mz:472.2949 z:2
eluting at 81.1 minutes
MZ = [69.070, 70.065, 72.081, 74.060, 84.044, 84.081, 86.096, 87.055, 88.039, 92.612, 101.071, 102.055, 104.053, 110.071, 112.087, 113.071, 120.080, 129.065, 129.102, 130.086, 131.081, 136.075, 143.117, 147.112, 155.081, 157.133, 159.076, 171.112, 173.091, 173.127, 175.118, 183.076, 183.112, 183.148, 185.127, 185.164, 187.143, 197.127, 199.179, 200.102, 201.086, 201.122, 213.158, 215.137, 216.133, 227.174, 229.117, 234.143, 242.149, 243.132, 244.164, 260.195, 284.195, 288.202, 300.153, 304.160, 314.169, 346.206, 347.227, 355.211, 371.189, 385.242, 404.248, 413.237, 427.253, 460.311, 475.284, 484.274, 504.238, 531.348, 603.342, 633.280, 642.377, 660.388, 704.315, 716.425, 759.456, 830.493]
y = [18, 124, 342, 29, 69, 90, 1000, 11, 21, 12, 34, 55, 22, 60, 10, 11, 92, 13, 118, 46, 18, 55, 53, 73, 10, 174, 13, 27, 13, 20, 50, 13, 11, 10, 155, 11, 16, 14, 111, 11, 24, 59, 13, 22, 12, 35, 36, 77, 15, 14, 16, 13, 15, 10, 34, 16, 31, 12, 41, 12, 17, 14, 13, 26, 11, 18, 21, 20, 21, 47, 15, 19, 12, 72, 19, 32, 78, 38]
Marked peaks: 72.08 (immonium V), 84.04 (immonium E-H2O), 84.08 (immonium K-NH3), 86.10 (immonium L/I), 102.06 (immonium E), 129.10 (y1-H2O), 130.09 (y1-NH3), 143.12 (internal AV-CO), 147.11 (y1), 157.13 (a2), 171.11 (internal AV), 173.09 (internal EA-CO), 173.13 (internal IS-CO), 183.08 (internal EA-H2O), 183.11 (internal IS-H2O), 185.13 (b2), 199.18 (internal LI-CO), 201.09 (internal EA), 201.12 (internal IS), 216.13 (y2-H2O), 227.17 (internal LI), 229.12 (internal VE), 234.14 (y2), 284.20 (b3), 300.15 (internal AVE), 314.17 (internal EAL), 347.23 (y3), 371.19 (internal AVEA), 385.24 (a4), 413.24 (b4), 427.25 (internal EALI), 460.31 (y4), 484.27 (b5), 531.35 (y5), 642.38 (y6-H2O), 660.39 (y6), 759.46 (y7), 830.49 (y8)
Best hit: LAVEALISK
Reliability: near certain
Other contenders: nothing close
Elemental formula: C43H78N10O13 | Mass error: +0.3 ppm | Share of listed intensity explained: 76% | Cleavages seen: 8 of 8 | Organism: Sparus aurata | Measured neutral mass: 942.575 Da | Order taken from the database: none

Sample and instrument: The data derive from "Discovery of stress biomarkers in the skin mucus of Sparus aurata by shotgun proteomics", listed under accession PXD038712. Organism: Sparus aurata. Sample conditions: material: skin mucus; treatment: hypoxia. The proteins underwent trypsin digestion. Instrument | Q Exactive.